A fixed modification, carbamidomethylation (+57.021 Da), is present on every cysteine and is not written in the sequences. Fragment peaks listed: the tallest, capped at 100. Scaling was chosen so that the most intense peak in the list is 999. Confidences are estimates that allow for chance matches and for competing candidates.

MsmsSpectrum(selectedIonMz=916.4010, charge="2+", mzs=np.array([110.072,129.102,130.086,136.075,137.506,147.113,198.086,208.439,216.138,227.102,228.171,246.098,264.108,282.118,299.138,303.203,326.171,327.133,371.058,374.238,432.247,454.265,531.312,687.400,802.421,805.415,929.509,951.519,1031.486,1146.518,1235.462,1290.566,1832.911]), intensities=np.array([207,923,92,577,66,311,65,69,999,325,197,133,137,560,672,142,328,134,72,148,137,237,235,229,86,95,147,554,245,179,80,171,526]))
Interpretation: YYGGTGSDGGDDGVVEGVK (near certain, 99%)
Modifications: none
Elemental formula: C77H114N20O32
Error: -1.8 ppm
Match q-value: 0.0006
Protein: Uncharacterized protein (LOC100827723, I1IQE0)
Taxon: Brachypodium distachyon
Precursor neutral mass: 1830.787 Da
Specificity: one end was not made by the enzyme
Residues whose order the peaks leave open: G3-T5, G6-S7, G9-D11, G13-V14, G17-V18
Fragment matches: [(129.10, "y1-H2O"), (130.09, "y1-NH3"), (136.08, "immonium Y"), (147.11, "y1"), (228.17, "y2-H2O"), (299.14, "a2"), (303.20, "y3"), (327.13, "b2"), (432.25, "y4"), (531.31, "y5"), (687.40, "y7"), (802.42, "y8"), (1031.49, "y11"), (1146.52, "y12"), (1290.57, "y14")]

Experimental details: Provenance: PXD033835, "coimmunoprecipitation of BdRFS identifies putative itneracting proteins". The sample comes from Brachypodium distachyon. The study looks for proteins that interact with the Brachypodium distachyon Regulator of Stress and Flowering protein (BdRFS) in healthy leaf tissue. An N-terminally His-SUMO-tagged BdRFS, truncated by its first 45 residues to make it soluble, was used as bait for co-immunoprecipitation, and the eluted proteins were identified by LC-MS/MS. Conditions of this sample: material: leaf; health: healthy; extract: co-immunoprecipitation eluate, in-gel trypsin digest. Cleaved with trypsin. These spectra were measured on Q Exactive HF. Fragment m/z values are singly charged equivalents where a charge could be assigned, and as recorded otherwise.